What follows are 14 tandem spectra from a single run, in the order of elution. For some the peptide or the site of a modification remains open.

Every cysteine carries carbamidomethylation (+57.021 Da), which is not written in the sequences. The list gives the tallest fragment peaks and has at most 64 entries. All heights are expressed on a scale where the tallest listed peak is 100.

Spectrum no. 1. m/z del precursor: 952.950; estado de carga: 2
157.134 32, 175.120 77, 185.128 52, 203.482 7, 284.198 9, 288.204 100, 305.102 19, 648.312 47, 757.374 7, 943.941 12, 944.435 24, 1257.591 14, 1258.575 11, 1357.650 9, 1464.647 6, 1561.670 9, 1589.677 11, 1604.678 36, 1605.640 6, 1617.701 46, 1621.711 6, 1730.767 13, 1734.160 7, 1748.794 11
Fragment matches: [(175.120, "y1 +R"), (288.204, "y2 +L"), (648.312, "y5 +ACE"), (1621.711, "y15"), (185.128, "b2 +AI"), (284.198, "b3 +V"), (1257.591, "b13"), (1617.701, "b16 +ACE"), (1730.767, "b17 +L"), (1604.678, "y15-NH3"), (157.134, "a2"), (943.941, "precursor-H2O²⁺"), (944.435, "precursor-NH3²⁺")]
Shortlist:
- AIVPSGASTGQHEACELR plus a sodium ion in place of a proton (+21.982 Da), site not determined	low, 40%
- something else	low, 60%
Neutral mass: 1903.885 Da

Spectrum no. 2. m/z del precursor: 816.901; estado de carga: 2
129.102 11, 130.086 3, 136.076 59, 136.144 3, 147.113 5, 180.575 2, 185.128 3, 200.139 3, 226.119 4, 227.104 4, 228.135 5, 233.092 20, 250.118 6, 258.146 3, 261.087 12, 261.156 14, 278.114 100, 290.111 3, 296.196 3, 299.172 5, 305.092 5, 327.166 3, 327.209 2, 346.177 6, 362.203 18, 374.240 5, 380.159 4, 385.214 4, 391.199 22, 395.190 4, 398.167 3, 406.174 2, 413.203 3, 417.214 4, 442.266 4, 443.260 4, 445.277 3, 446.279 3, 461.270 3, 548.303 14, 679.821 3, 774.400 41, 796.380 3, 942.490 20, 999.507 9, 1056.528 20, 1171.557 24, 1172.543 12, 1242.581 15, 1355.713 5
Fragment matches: [(147.113, "y1 +K"), (261.156, "y2 +N"), (362.203, "y3 +T"), (461.270, "y4 +V"), (548.303, "y5 +S"), (774.400, "y7 +PE"), (942.490, "y9 +PA"), (999.507, "y10 +G"), (1056.528, "y11 +G"), (1171.557, "y12 +N[+0.9840]"), (1242.581, "y13 +A"), (278.114, "b2 +YN"), (391.199, "b3 +L"), (129.102, "y1-H2O"), (130.086, "y1-NH3"), (443.260, "y4-H2O"), (261.087, "b2-NH3"), (250.118, "a2"), (185.128, "internal LA"), (200.139, "internal NL-CO"), (226.119, "internal GPA"), (227.104, "internal PE"), (228.135, "internal NL"), (299.172, "internal NLA"), (395.190, "internal PAPE"), (413.203, "internal PESV"), (136.076, "Imm-Y")]
Shortlist:
- YNLAN[+0.9840]GGPAPESVTNK	high, 99%
Explained intensity: 81%; Taxon: Sordaria macrospora; Neutral mass: 1631.787 Da

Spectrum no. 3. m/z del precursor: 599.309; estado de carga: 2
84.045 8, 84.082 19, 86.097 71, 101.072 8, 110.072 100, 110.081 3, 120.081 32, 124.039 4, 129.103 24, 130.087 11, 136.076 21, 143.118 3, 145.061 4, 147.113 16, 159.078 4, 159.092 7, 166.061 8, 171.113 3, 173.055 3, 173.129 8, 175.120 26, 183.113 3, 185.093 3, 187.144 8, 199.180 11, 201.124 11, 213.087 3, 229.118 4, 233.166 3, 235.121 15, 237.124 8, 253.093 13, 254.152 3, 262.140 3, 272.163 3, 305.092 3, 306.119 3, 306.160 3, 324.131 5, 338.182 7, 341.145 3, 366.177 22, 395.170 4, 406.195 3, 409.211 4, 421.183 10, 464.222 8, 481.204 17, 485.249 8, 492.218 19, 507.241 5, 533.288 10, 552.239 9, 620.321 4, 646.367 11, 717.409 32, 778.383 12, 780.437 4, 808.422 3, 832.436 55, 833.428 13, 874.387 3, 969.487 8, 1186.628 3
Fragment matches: [(175.120, "y1 +R"), (533.288, "y4 +CVV"), (646.367, "y5 +L"), (717.409, "y6 +A"), (832.436, "y7 +D"), (969.487, "y8 +H"), (485.249, "y8²⁺"), (229.118, "b2 +[+27.9949]-SL"), (366.177, "b3 +H"), (481.204, "b4 +D"), (552.239, "b5 +A"), (201.124, "a2"), (338.182, "a3"), (253.093, "internal HD"), (324.131, "internal HDA"), (86.097, "Imm-L/I"), (110.072, "Imm-H")]
Shortlist:
- [+27.9949]-SLHDALCVVR	medium, 70%
- S[+27.9949]LHDALCVVR	very low, 15%
- something else	very low, 15%
Neutral mass: 1196.603 Da

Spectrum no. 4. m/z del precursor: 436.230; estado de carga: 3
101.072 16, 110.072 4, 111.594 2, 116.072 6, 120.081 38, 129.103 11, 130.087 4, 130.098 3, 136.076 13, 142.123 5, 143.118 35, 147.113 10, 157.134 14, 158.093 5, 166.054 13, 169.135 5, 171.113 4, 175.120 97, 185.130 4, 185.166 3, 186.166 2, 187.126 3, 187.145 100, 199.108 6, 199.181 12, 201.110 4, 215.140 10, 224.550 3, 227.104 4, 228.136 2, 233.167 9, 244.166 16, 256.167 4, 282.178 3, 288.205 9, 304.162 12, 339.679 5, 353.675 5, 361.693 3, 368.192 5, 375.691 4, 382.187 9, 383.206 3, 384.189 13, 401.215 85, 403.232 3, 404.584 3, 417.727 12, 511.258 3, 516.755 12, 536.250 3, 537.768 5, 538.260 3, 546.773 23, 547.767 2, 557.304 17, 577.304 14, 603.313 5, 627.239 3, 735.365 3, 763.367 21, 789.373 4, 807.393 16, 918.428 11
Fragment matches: [(175.120, "y1 +R"), (304.162, "y2 +E"), (401.215, "y3 +P"), (201.110, "y3²⁺"), (557.304, "y5 +GV"), (511.258, "y9²⁺"), (546.773, "y10²⁺ +A"), (603.313, "y11²⁺ +I"), (215.140, "b2 +TI"), (807.393, "b8"), (158.093, "y1-NH3"), (383.206, "y3-H2O"), (384.189, "y3-NH3"), (537.768, "y10-H2O²⁺"), (538.260, "y10-NH3²⁺"), (187.145, "a2"), (157.134, "internal IA-CO"), (185.130, "internal IA"), (199.108, "internal PE-CO"), (227.104, "internal PE")]
Shortlist:
- TIAIIAEGVPER and a calcium ion in place of two protons (+37.947 Da), position not fixed by the fragments	fairly high, 90%
Taxon: Sordaria macrospora; Neutral mass: 1305.668 Da

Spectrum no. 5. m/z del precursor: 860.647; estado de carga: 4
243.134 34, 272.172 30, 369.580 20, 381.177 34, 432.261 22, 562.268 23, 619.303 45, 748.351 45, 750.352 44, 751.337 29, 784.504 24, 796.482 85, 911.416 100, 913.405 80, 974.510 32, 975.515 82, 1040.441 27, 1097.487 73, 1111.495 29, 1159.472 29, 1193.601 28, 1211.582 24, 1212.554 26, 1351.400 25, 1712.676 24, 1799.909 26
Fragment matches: [(619.303, "y5"), (748.351, "y6 +E"), (911.416, "y7 +Y"), (1040.441, "y8 +E"), (1111.495, "y9 +A"), (1212.554, "y10 +T"), (750.352, "b7"), (913.405, "b8 +Y")]
Shortlist:
- HPEADSLYVSTIAVGDAPGTEDTAEYEGQVCR with an M+2 precursor	fairly high, 90%
Explained intensity: 38%; Taxon: Sordaria macrospora; Neutral mass: 3438.559 Da (M+2 peak)

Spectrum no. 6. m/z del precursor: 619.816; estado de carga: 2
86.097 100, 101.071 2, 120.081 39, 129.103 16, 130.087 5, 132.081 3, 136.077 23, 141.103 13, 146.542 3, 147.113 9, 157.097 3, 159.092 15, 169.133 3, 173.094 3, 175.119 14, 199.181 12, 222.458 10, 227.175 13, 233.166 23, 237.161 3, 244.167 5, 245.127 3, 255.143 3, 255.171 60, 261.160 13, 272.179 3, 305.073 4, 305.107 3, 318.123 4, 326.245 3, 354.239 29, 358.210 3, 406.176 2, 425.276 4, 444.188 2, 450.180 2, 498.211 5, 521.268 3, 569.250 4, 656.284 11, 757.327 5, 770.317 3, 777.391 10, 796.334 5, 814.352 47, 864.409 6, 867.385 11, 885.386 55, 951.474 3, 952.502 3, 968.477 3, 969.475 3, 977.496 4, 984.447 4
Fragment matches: [(175.119, "y1 +R"), (498.211, "y3 +YC"), (569.250, "y4 +A"), (656.284, "y5 +S"), (757.327, "y6 +T"), (814.352, "y7 +G"), (885.386, "y8 +A"), (984.447, "y9 +V"), (255.171, "b2 +[+27.9949]-IL"), (354.239, "b3 +V"), (425.276, "b4 +A"), (318.123, "y2-NH3"), (796.334, "y7-H2O"), (867.385, "y8-H2O"), (237.161, "b2-H2O"), (227.175, "a2"), (326.245, "a3"), (86.097, "Imm-L/I"), (136.077, "Imm-Y")]
Shortlist:
- [+27.9949]-ILVAGTSAYCR	fairly high, 85%
- something else	very low, 15%
Explained intensity: 62%; Taxon: Sordaria macrospora; Neutral mass: 1237.617 Da

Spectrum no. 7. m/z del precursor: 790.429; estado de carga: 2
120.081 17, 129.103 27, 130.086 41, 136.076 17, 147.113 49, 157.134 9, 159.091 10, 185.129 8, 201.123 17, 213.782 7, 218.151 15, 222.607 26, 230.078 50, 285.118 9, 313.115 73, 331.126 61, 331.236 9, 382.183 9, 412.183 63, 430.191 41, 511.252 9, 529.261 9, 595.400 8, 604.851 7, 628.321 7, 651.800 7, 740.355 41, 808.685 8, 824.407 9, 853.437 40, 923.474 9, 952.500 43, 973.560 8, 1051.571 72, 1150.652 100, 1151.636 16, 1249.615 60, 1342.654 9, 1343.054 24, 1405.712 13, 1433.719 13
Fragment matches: [(147.113, "y1 +K"), (218.151, "y2 +A"), (331.236, "y3 +L"), (740.355, "y8"), (853.437, "y9 +L"), (952.500, "y10 +V"), (1051.571, "y11 +V"), (1150.652, "y12 +V"), (230.078, "b2 +DN"), (331.126, "b3 +T"), (430.191, "b4 +V"), (529.261, "b5 +V"), (628.321, "b6 +V"), (1249.615, "b13"), (1433.719, "b15 +LA"), (129.103, "y1-H2O"), (130.086, "y1-NH3"), (201.123, "y2-NH3"), (313.115, "b3-H2O"), (412.183, "b4-H2O"), (511.252, "b5-H2O"), (157.134, "internal LA-CO"), (185.129, "internal LA")]
Shortlist:
- DNTVVVVLGASGDLAK and a sodium ion in place of a proton (+21.982 Da), position not fixed by the fragments	fairly high, 90%
Taxon: Sordaria macrospora; Neutral mass: 1578.843 Da

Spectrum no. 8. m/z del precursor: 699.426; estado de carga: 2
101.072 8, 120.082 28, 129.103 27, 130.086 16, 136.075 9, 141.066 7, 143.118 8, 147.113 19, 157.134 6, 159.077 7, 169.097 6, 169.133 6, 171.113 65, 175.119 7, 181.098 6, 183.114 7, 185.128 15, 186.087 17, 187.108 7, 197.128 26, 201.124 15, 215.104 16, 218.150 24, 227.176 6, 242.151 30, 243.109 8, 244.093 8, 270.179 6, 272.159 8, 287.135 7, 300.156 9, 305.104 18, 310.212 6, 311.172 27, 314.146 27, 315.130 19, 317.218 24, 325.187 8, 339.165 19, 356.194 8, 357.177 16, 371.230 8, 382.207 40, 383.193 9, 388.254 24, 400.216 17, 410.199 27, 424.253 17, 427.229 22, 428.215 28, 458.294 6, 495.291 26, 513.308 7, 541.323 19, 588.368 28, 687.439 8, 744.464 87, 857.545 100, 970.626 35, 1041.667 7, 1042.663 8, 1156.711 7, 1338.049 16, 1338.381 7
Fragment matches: [(147.113, "y1 +K"), (218.150, "y2 +A"), (317.218, "y3 +V"), (388.254, "y4 +A"), (588.368, "y6 +SL"), (687.439, "y7 +V"), (744.464, "y8 +G"), (857.545, "y9 +L"), (970.626, "y10 +I"), (1041.667, "y11 +A"), (1156.711, "y12 +N[+0.9840]"), (171.113, "b2 +LG"), (242.151, "b3 +A"), (357.177, "b4 +N[+0.9840]"), (428.215, "b5 +A"), (129.103, "y1-H2O"), (130.086, "y1-NH3"), (201.124, "y2-NH3"), (371.230, "y4-NH3"), (339.165, "b4-H2O"), (410.199, "b5-H2O"), (143.118, "a2"), (400.216, "a5"), (157.134, "internal AI-CO"), (169.097, "internal VS-H2O"), (185.128, "internal AI"), (187.108, "internal VS"), (227.176, "internal IL"), (244.093, "internal GAN[+0.9840]"), (270.179, "internal LGV"), (272.159, "internal SLA"), (300.156, "internal N[+0.9840]AI"), (315.130, "internal GAN[+0.9840]A"), (1042.663, "y11 isotope")]
Shortlist:
- LGAN[+0.9840]AILGVSLAVAK	fairly high, 90%
- LGANAILGVSLAVAK with an M+1 precursor	very low, 10%
Explained intensity: 64%; Taxon: Sordaria macrospora; Neutral mass: 1396.837 Da

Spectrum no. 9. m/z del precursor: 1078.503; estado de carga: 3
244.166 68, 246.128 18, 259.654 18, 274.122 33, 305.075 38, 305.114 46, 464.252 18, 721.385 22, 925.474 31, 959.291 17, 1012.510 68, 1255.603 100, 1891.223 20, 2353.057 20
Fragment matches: [(244.166, "y2 +PK"), (464.252, "y4 +GY"), (721.385, "y7 +TGV"), (925.474, "y9 +GF"), (1012.510, "y10 +S"), (1255.603, "y12 +GW"), (274.122, "b2 +LC"), (246.128, "a2")]
Shortlist:
- LCSAEDMLQHFPN[+0.9840]GTYIGWSGFTGVGYPK	low, 45%
- LCSAEDMLQHFPNGTYIGWSGFTGVGYPK with an M+1 precursor	low, 40%
- something else	very low, 15%
Taxon: Sordaria macrospora; Neutral mass: 3232.487 Da

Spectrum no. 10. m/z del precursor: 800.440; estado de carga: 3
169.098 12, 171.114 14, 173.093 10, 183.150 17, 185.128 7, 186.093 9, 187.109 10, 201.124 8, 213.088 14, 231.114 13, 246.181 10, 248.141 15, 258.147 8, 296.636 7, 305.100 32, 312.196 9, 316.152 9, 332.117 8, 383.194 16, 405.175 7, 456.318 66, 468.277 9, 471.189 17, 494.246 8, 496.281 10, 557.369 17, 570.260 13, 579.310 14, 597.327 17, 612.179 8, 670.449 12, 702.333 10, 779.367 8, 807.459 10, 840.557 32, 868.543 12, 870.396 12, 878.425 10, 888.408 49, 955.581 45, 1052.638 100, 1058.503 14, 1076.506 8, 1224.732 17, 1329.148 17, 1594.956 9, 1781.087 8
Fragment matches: [(246.181, "y2 +VK"), (456.318, "y4 +PI"), (557.369, "y5 +T"), (670.449, "y6 +I"), (840.557, "y8 +GL"), (955.581, "y9 +N[+0.9840]"), (1052.638, "y10 +P"), (1224.732, "y12 +AT"), (405.175, "b3 +QFE"), (888.408, "b8-H2O"), (1058.503, "b10-H2O"), (248.141, "a2"), (169.098, "internal VS-H2O"), (171.114, "internal VA"), (173.093, "internal AT"), (187.109, "internal VS"), (201.124, "internal TV"), (213.088, "internal PN[+0.9840]"), (258.147, "internal SVA"), (316.152, "internal TVD"), (383.194, "internal PN[+0.9840]GL"), (496.281, "internal PN[+0.9840]GLI"), (597.327, "internal PN[+0.9840]GLIT")]
Shortlist:
- QFETVDVSVAVATPN[+0.9840]GLITPIVK	fairly high, 90%
Explained intensity: 65%; Taxon: Sordaria macrospora; Neutral mass: 2398.298 Da

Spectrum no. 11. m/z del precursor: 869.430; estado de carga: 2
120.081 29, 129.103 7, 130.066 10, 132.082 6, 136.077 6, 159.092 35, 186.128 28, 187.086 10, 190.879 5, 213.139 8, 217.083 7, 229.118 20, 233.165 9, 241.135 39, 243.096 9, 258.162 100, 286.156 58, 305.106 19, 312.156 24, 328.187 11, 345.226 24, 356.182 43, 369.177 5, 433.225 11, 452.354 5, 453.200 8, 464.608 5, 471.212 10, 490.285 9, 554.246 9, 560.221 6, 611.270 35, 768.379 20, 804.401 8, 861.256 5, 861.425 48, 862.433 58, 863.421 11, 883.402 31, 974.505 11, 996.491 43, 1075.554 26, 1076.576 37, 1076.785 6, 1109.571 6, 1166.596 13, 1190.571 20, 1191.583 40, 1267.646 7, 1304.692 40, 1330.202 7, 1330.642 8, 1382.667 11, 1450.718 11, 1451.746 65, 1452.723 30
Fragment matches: [(490.285, "y4"), (768.379, "y6 +YD"), (883.402, "y7 +D"), (996.491, "y8 +I"), (1109.571, "y9 +I"), (1166.596, "y10 +G"), (1267.646, "y11 +T"), (1382.667, "y12 +D"), (243.096, "b2 +[+27.9949]-VD"), (356.182, "b3 +I"), (471.212, "b4 +D"), (129.103, "y1-H2O"), (453.200, "b4-H2O"), (554.246, "b5-H2O"), (611.270, "b6-H2O"), (328.187, "a3"), (136.077, "Imm-Y")]
Shortlist:
- [+27.9949]-VDIDTGIIDYDTLEK	fairly high, 85%
- something else	very low, 15%
Explained intensity: 24%; Taxon: Sordaria macrospora; Neutral mass: 1736.845 Da

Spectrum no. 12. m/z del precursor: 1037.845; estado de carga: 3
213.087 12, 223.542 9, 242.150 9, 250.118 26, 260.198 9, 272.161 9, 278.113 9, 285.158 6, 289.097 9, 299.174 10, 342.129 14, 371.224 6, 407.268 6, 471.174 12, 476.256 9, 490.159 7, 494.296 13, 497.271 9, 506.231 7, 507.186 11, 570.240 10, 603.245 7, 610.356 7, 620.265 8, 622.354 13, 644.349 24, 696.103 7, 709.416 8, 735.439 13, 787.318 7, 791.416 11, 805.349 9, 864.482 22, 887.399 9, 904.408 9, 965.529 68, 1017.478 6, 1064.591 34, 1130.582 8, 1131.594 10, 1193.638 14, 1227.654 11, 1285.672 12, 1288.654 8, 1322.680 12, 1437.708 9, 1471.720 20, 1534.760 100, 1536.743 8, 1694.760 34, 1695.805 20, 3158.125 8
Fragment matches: [(260.198, "y2 +LK"), (407.268, "y3 +F"), (494.296, "y4 +S"), (622.354, "y5 +Q"), (735.439, "y6 +L"), (864.482, "y7 +E"), (965.529, "y8 +T"), (1064.591, "y9 +V"), (1193.638, "y10 +E"), (1322.680, "y11 +E"), (1437.708, "y12 +D"), (1534.760, "y13 +P"), (278.113, "b2 +NY"), (507.186, "b5 +GGD"), (620.265, "b6 +I"), (805.349, "b8 +GQ"), (904.408, "b9 +V"), (1288.654, "b13"), (490.159, "b5-NH3"), (603.245, "b6-NH3"), (250.118, "a2"), (213.087, "internal PD"), (242.150, "internal IQ"), (272.161, "internal LTG"), (285.158, "internal GQV"), (289.097, "internal QC"), (342.129, "internal PDE"), (471.174, "internal PDEE"), (570.240, "internal PDEEV")]
Shortlist:
- NYGGDIGQVLTGIQCPDEEVTELQSFLK with an M+1 precursor	high, 98%
Explained intensity: 65%; Taxon: Sordaria macrospora; Neutral mass: 3110.513 Da (M+1 peak)

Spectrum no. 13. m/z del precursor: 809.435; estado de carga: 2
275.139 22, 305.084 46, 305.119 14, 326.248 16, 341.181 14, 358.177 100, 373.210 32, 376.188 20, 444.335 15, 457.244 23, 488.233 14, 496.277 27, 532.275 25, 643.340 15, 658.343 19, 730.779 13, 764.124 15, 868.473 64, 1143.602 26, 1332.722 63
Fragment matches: [(373.210, "y3 +PEK"), (488.233, "y4 +D"), (658.343, "y6 +GI"), (868.473, "y8 +PI"), (1143.602, "y11 +GAF"), (275.139, "b2 +[+27.9949]-FV"), (376.188, "b3 +T"), (532.275, "b5 +VG"), (358.177, "b3-H2O"), (457.244, "b4-H2O"), (496.277, "internal PIGID")]
Shortlist:
- [+27.9949]-FVTVGAFPIGIDPEK	fairly high, 90%
Explained intensity: 64%; Taxon: Sordaria macrospora; Neutral mass: 1616.855 Da

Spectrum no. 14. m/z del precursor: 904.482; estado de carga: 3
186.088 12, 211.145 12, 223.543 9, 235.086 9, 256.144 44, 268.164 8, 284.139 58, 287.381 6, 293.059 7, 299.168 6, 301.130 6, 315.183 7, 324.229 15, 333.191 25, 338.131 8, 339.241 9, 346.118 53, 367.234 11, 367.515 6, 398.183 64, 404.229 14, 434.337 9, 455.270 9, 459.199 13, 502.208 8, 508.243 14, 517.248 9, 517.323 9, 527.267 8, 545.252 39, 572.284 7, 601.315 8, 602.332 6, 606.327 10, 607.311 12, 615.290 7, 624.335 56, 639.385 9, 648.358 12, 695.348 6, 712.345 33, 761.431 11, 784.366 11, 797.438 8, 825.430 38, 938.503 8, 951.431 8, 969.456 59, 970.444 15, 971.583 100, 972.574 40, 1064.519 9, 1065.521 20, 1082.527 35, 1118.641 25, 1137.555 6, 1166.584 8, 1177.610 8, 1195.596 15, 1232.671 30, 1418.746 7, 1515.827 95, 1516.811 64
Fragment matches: [(333.191, "y2 +WK"), (404.229, "y3 +A"), (517.323, "y4 +L"), (648.358, "y5 +M"), (761.431, "y6 +L"), (971.583, "y8 +PL"), (1118.641, "y9 +F"), (1232.671, "y10 +N"), (1418.746, "y11 +W"), (1515.827, "y12 +P"), (624.335, "b6"), (784.366, "b7 +C"), (969.456, "b9 +GQ"), (1082.527, "b10 +I"), (1195.596, "b11 +I"), (315.183, "y2-H2O"), (338.131, "b3-NH3"), (508.243, "b5-NH3"), (606.327, "b6-H2O"), (607.311, "b6-NH3"), (951.431, "b9-H2O"), (1064.519, "b10-H2O"), (1065.521, "b10-NH3"), (1177.610, "b11-H2O"), (186.088, "internal GQ"), (211.145, "internal PL"), (256.144, "internal PW-CO"), (268.164, "internal PLG"), (284.139, "internal PW"), (299.168, "internal GQI"), (301.130, "internal WN"), (324.229, "internal IIP"), (346.118, "internal CGQ"), (367.234, "internal PLGV"), (398.183, "internal PWN"), (455.270, "internal PLLM"), (459.199, "internal CGQI"), (527.267, "internal PLGVC"), (545.252, "internal PWNF"), (639.385, "internal PLLMLA")]
Shortlist:
- QEPLGVCGQIIPWNFPLLMLAWK with an M+1 precursor	high, 98%
Explained intensity: 75%; Taxon: Sordaria macrospora; Neutral mass: 2710.424 Da (M+1 peak)

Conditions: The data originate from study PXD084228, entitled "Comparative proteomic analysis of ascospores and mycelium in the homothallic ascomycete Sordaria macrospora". Source organism: Sordaria macrospora. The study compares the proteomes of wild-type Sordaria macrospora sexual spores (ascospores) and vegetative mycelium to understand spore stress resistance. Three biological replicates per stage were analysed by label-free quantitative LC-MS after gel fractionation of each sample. Experimental condition: genotype: wild type; medium: SWG medium. Proteolysis: trypsin. Spectra from Q Exactive HF, fragmentation method HCD.